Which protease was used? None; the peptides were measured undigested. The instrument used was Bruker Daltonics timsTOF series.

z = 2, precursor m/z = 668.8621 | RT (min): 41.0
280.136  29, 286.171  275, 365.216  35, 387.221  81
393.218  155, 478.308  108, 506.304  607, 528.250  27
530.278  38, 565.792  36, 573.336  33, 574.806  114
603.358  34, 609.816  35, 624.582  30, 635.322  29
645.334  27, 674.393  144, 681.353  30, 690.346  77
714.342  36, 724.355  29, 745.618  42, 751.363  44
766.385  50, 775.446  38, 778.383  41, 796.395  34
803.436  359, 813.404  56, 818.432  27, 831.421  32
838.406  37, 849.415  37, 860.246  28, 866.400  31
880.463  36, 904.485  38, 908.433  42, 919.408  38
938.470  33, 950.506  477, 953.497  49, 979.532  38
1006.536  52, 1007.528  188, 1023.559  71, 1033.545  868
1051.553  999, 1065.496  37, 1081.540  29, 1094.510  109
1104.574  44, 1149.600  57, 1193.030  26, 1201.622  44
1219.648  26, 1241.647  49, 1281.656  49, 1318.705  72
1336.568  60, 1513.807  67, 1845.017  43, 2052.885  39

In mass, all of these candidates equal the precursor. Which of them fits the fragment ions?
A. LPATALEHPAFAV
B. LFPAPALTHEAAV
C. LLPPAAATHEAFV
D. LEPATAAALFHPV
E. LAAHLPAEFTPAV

Candidate E: LAAHLPAEFTPAV. Series b and y, matched ions: 2 for A, 3 for B, 1 for C, 1 for D and 12 for E.

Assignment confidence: 0.99
Identified fragments: 286.171 [y3] | 387.221 [y4] | 831.421 [y8] | 393.218 [b4] | 506.304 [b5] | 603.358 [b6] | 674.393 [b7] | 803.436 [b8] | 950.506 [b9] | 1051.553 [b10] | 574.806 [b11^2] | 1219.648 [b12] | 813.404 [y8-H2O] | 1033.545 [b10-H2O] | 565.792 [b11-H2O^2] | 1201.622 [b12-H2O] | 478.308 [a5] | 775.446 [a8] | 1023.559 [a10] | 280.136 [internal AAH]